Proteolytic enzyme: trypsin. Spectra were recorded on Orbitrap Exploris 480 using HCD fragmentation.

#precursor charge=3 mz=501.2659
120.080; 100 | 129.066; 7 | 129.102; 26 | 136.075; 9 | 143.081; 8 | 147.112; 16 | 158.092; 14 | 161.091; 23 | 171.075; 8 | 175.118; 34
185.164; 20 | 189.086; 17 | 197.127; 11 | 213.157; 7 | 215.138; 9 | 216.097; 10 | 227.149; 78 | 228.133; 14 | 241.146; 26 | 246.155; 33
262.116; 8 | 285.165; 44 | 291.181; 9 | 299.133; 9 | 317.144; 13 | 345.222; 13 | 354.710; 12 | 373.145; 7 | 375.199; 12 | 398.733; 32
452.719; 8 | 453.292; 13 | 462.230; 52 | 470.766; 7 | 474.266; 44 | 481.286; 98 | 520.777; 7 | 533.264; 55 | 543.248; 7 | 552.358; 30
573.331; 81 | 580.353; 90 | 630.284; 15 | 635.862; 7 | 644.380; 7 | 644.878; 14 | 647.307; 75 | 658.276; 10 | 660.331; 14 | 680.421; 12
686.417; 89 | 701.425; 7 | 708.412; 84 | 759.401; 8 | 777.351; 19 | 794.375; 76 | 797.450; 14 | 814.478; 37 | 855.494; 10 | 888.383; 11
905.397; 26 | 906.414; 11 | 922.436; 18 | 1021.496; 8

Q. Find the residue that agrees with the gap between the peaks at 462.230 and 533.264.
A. The spacing comes out at 71.034. That corresponds to alanine (A), residue mass 71.037.

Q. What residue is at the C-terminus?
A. It is arginine (R).

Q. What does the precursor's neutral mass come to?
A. 1500.776 Da, obtained as 3 × (m/z − 1.00728).

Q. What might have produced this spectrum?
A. {"RQPVVQFNASEAR": "99%"}

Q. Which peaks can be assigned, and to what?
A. immonium F (120.080); y1-NH3 (158.092); y1 (175.118); internal PV (197.127); internal VQ (228.133); b4++ (241.146); y2 (246.155); internal FN (262.116); b2 (285.165); b6++ (354.710); y3 (375.199); y8-H2O++ (452.719); a4 (453.292); y4 (462.230); internal VVQF (474.266); b4 (481.286); b9++ (520.777); y5 (533.264); a5 (552.358); b5 (580.353); y6-NH3 (630.284); y6 (647.307); a6 (680.421); b6 (708.412); y7-NH3 (777.351); y7 (794.375); y8-NH3 (905.397); y8 (922.436); y9 (1021.496)

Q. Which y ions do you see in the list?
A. y1, y2, y3, y4, y5, y6, y7, y8 and y9.

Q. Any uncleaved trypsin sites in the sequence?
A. 1 missed: after R1.

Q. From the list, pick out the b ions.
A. b2, b4, b5, b6 and b9.

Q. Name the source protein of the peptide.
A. Tat-binding homolog 7 (lex-1, P54816), residues 270 to 282.